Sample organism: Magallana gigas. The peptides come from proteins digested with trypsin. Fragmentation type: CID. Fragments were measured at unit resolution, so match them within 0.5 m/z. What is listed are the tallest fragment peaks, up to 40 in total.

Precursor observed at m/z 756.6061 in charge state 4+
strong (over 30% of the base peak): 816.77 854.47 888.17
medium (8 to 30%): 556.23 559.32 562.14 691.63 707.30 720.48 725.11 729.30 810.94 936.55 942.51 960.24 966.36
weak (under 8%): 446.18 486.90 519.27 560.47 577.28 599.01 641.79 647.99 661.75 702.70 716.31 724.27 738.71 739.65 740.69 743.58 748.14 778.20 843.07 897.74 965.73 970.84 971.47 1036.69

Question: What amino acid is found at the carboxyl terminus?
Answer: It is lysine (K).

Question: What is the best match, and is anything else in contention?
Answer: GAAYTIFDLMEQEPHIDSSSDAGEKPSK (very high)

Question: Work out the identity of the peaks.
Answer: b5-H2O (446.18) | b6-H2O (559.32) | b6-H2O isotope (560.47) | y16^3 (562.14) | b6 (577.28) | y19^3 (691.63) | y7 (716.31) | y14-H2O^2 (720.48) | b7 (724.27) | y14^2 or y20^3 (729.30) | y22^3 (816.77) | y23^3 (854.47) | y24^3 (888.17) | y25^3 (942.51) | b17^2 (966.36) | y19^2 (1036.69)

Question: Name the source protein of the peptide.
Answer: Multidrug resistance protein 1 (A0A8W8MIK6), residues 443 to 470 (shared; other genes: 1).

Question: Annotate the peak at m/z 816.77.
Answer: That's y22^3 at m/z 816.77, in other words the last 22 residues (FDLMEQEPHIDSSSDAGEKPSK), charge 3+.